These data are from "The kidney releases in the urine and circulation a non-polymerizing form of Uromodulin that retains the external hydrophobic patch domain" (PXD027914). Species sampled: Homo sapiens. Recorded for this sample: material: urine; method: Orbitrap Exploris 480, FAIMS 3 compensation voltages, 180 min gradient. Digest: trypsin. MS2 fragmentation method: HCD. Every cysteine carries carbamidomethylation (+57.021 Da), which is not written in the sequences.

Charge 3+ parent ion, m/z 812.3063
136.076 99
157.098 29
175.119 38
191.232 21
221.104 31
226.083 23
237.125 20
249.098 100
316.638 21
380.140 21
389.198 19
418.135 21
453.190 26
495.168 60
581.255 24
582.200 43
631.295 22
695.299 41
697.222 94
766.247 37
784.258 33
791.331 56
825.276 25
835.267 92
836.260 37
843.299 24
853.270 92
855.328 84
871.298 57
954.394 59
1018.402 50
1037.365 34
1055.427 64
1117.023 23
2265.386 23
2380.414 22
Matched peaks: 175.119 -> y1 +R, 453.190 -> y3 +MM(ox), 581.255 -> y4 +Q, 695.299 -> y5 +N, 855.328 -> y6 +C, 1018.402 -> y7 +Y, 249.098 -> b2 +(pyro)-QH, 380.140 -> b3 +M, 495.168 -> b4 +D, 582.200 -> b5 +S, 697.222 -> b6 +D, 784.258 -> b7 +S, 871.298 -> b8 +S, 389.198 -> y3-CH4SO, 631.295 -> y5-CH4SO, 791.331 -> y6-CH4SO, 954.394 -> y7-CH4SO, 766.247 -> b7-H2O, 1037.365 -> b10-H2O, 221.104 -> a2, 843.299 -> a8, 136.076 -> imm. Y
What it could be: {"(pyro)-QHMDSDSSPSSSSTYCNQMM(ox)R": "medium, 65%", "(pyro)-QHMDSDSSPSSSSTYCNQM(ox)MR": "very low, 35%"}
Source protein: Ribonuclease pancreatic (RNASE1, P07998)
Neutral mass: 2433.897 Da